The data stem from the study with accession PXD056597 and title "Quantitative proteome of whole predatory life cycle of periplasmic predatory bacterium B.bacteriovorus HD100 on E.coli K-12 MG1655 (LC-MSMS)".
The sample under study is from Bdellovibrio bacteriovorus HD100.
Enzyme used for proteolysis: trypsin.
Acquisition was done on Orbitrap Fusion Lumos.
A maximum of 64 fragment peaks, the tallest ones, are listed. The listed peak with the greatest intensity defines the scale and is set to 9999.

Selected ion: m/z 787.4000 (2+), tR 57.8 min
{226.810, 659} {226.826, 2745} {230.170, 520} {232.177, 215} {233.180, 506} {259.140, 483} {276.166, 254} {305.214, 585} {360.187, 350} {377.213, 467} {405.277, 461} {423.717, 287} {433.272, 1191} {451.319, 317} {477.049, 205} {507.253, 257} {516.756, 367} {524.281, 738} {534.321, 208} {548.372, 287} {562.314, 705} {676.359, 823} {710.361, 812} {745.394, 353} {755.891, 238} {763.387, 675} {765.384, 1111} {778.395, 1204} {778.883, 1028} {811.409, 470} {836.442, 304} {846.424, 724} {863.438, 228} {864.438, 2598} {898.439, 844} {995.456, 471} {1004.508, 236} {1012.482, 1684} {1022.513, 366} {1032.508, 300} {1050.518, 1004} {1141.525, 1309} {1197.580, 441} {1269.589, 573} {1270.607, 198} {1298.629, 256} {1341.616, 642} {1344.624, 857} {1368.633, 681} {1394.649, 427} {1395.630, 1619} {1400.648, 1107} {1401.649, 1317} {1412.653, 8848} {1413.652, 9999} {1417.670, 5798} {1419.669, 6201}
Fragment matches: 259.140 (y2-NH3), 276.166 (y2), 305.214 (intact tag), 360.187 (y3-NH3), 377.213 (y3), 405.277 (a1), 433.272 (b1), 507.253 (y4-NH3), 524.281 (y4), 534.321 (a2), 562.314 (b2), 676.359 (b3), 710.361 (y5), 763.387 (b4), 778.395 (parent-H2O^2), 778.883 (parent-NH3^2), 811.409 (y6), 836.442 (a5), 846.424 (b5-H2O), 864.438 (b5), 898.439 (y7), 995.456 (y8-NH3), 1012.482 (y8), 1022.513 (a6), 1032.508 (b6-H2O), 1050.518 (b6), 1141.525 (y9), 1197.580 (b7), 1298.629 (b8)
Assignment: (+304.21)-QENSTWFTTR (prob. 99%)
PTMs: a TMTpro tag on the N-terminus
Molecular formula: C63[13C]7H105N17[15N]2O22
Mass error: -0.2 ppm
Matched intensity: 31%
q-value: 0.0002
Protein match: DUF1585 domain-containing protein (Bd2532, Q6MK78)
Position in protein: 333-342
Precursor neutral mass: 1572.785 Da
Residues the ladder does not order: T9-R10